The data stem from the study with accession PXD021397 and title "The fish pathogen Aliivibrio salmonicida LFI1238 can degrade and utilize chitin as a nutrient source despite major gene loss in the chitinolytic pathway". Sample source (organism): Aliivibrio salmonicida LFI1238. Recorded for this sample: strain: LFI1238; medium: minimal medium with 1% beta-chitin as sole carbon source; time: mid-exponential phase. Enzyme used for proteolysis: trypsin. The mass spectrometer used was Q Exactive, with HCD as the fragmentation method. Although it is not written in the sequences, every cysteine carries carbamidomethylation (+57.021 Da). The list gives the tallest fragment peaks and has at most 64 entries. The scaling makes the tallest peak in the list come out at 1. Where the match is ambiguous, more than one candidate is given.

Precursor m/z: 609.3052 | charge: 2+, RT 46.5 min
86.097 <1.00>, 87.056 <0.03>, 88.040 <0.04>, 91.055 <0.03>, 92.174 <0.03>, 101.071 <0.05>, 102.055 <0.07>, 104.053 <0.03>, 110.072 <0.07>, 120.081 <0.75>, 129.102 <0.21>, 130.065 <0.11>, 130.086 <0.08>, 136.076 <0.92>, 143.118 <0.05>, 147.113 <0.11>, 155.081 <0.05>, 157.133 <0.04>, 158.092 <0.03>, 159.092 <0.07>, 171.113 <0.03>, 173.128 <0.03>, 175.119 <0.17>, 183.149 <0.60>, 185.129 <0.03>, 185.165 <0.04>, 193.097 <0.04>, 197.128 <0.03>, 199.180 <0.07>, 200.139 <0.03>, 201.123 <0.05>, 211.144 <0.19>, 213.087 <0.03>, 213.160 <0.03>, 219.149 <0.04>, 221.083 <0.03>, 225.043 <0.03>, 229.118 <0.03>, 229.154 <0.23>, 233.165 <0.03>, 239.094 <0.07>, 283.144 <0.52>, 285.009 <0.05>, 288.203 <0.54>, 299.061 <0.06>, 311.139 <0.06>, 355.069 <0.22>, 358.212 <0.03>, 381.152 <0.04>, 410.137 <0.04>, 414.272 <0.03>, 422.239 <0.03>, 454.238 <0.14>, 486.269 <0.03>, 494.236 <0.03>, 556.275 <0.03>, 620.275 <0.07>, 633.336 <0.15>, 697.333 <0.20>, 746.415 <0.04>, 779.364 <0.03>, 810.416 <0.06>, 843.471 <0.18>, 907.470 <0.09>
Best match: YFPIFM[Oxidation]DIR
Assignment confidence: 99%
Other possibilities: -
Modified residues: oxidation on M6; Calculated mass: 1216.5951 Da; Error: +0.6 ppm; Explained intensity: 72%; Bonds covered: 5 of 8; From protein: precorrin-2 dehydrogenase (VSAL_I2058, B6EHT0)
Fragment matches: {"86.10": "imm(L/I)", "136.08": "imm(Y)", "120.08": "imm(F)", "183.15": "int(PI-CO)", "288.20": "y2", "283.14": "a2", "697.33": "y5", "211.14": "int(PI)", "843.47": "y7-CH4SO", "175.12": "y1", "633.34": "y5-CH4SO", "454.24": "y7++", "907.47": "y7", "620.28": "int(PIFM[Oxidation]D)", "311.14": "b2", "810.42": "y6", "201.12": "int(DI-CO)", "410.14": "int(FM[Oxidation]D)", "88.04": "imm(D)", "746.42": "y6-CH4SO", "229.12": "int(DI)", "422.24": "y7-CH4SO++", "104.05": "imm(M)", "158.09": "y1-NH3", "358.21": "int(FPI)", "486.27": "y4-CH4SO"}